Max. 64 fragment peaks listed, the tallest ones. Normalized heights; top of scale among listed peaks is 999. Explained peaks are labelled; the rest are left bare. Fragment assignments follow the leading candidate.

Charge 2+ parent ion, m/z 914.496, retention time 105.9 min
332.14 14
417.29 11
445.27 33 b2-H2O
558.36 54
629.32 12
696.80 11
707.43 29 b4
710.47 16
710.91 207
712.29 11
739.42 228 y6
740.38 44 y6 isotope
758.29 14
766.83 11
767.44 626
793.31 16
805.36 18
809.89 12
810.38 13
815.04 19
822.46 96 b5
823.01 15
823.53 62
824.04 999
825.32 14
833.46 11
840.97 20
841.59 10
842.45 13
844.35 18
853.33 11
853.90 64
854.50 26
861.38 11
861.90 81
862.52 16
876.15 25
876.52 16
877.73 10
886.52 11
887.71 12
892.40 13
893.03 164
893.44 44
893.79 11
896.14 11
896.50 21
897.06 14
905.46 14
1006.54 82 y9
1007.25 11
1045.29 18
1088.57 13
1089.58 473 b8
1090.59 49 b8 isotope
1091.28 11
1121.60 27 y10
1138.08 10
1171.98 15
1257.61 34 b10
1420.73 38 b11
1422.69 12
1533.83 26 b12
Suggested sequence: (tmtpro)-TGPFDPGLPAYLIY
Est. probability: 0.99
Chemical formula: C83[13C]7H131N15[15N]2O23; Calculated mass: 1826.9779 Da; Matched intensity: 29%; Bonds covered: 6 of 13; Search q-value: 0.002; Observed mass: 1826.977 Da; Termini: one end was not made by the enzyme; Order not shown by the fragments: T1-F4, P6-L8, P9-A10, I13-Y14

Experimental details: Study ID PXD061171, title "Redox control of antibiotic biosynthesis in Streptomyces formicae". Species of origin: Streptomyces formicae. Protein digestion was performed with trypsin. Spectra were acquired by CID fragmentation; the instrument was Orbitrap Eclipse. Fragment tolerance: 0.5 m/z.